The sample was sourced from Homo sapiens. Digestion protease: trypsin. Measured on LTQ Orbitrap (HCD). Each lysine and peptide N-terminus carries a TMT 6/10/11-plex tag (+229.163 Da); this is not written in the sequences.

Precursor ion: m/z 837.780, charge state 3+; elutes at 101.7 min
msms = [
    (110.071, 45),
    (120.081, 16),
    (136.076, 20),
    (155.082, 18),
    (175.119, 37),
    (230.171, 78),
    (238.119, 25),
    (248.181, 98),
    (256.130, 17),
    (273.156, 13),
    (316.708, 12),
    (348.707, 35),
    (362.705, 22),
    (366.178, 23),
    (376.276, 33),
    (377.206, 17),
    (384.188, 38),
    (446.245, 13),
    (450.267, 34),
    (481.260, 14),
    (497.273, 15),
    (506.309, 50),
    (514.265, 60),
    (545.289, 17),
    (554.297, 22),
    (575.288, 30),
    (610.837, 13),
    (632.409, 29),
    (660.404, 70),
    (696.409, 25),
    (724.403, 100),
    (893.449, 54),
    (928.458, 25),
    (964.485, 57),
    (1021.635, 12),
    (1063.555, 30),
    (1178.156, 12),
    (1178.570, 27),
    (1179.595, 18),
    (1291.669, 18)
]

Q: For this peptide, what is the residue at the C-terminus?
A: Arginine, R.

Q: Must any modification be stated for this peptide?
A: Yes, the following: oxidation on M1.

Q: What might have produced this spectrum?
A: M[+15.9949]HPLPGTQLLDVAGGTGDIAFR (confidence 99%)

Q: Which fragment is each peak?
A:
175.119  y1
506.309  y4
893.449  y9
964.485  y10
1063.555  y11
1291.669  y13
377.206  b1
514.265  b2
724.403  b4
362.705  b4++
554.297  b8++
610.837  b9++
450.267  b2-CH4SO
660.404  b4-CH4SO
481.260  b7-H2O++
545.289  b8-H2O++
696.409  a4
155.082  internal PG
238.119  internal PGT-H2O
256.130  internal PGT
384.188  internal PGTQ
497.273  internal PGTQL
110.071  H immonium
120.081  F immonium
230.171  tag ion

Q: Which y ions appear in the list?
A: y1, y4, y9, y10, y11 and y13.

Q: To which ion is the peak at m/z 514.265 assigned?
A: The peak at m/z 514.265 belongs to b2, i.e. the first 2 residues (MH), charge 1+.